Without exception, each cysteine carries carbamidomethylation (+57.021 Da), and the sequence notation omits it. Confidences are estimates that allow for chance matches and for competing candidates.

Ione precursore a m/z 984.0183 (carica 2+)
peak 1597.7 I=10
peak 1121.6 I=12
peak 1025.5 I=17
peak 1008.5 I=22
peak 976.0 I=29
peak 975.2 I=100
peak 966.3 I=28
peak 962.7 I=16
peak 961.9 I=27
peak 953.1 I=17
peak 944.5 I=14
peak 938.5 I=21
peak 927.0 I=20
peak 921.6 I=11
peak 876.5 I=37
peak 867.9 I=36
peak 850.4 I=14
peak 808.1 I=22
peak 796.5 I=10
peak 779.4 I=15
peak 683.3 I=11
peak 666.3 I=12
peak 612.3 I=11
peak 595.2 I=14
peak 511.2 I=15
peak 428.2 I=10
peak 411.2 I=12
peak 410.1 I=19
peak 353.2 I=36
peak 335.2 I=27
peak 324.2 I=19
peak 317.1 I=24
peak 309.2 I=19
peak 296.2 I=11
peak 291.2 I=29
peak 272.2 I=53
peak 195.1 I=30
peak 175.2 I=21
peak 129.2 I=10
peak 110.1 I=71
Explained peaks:
y1+ +R	175.2
y2+ +P	272.2
y3+ +R	428.2
y5+ +AL	612.3
y6+ +A	683.3
y7+ +L	796.5
y9+ +AA	938.5
y10+ +S	1025.5
y16++	808.1
y17++ +H	876.5
y18++ +T	927.0
b3+ +NTH	353.2
b4+ +G	410.1
b5+ +T	511.2
y5-NH3+	595.2
y6-NH3+	666.3
y9-NH3+	921.6
y10-NH3+	1008.5
y11-NH3+	1121.6
y16-NH3+	1597.7
b3-H2O+	335.2
y15++ or y7-NH3+	779.4
y8+ or y17-H2O++	867.9
precursor-H2O++	975.2
immonium H	110.1
Shortlist:
  NTHGTGCTLSAALAALRPR | 99%
Theoretical neutral mass: 1966.0167 Da | Error: +2.7 ppm | Backbone bonds with an ion: 13 of 18 | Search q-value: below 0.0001 | Stretches of unproven order: G6-L9, A15-L16

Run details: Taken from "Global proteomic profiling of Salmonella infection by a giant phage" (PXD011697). Sample species: Salmonella phage SPN3US. Conditions of this sample: material: cells; medium: M9CA medium with glucose. The protein sample was treated with trypsin for digestion. Run on Orbitrap Fusion Lumos. The fragment scans are low resolution (about ±0.5 m/z).